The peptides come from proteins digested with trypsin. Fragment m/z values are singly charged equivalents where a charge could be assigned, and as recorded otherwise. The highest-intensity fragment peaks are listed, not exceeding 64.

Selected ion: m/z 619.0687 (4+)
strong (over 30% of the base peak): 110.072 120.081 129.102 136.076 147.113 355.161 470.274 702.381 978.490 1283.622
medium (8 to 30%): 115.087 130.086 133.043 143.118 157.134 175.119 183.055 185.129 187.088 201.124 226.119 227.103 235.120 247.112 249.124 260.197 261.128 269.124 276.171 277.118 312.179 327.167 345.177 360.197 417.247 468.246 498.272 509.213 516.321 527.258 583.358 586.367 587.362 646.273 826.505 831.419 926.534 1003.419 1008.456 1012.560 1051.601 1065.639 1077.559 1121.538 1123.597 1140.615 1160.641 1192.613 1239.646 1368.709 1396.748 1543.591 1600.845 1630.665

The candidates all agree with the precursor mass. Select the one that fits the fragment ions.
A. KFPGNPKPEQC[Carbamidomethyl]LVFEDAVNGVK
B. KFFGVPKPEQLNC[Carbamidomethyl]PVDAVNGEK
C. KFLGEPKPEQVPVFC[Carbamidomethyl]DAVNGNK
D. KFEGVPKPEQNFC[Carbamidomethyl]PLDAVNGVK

A. Number of matched b and y ions: 11 for A, 3 for B, 2 for C and 8 for D.

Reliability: firm, 99%
Ions assigned: 120.081: Imm-F, 129.102: y1-H2O, 130.086: y1-NH3, 133.043: Imm-C(cam), 147.113: y1, 269.124: internal PGN, 276.171: b2, 355.161: internal PEQ, 417.247: y4, 498.272: b9++, 516.321: y5, 527.258: b5-NH3, 702.381: y7, 831.419: y8, 978.490: y9, 1077.559: y10, 1123.597: b10, 1283.622: b11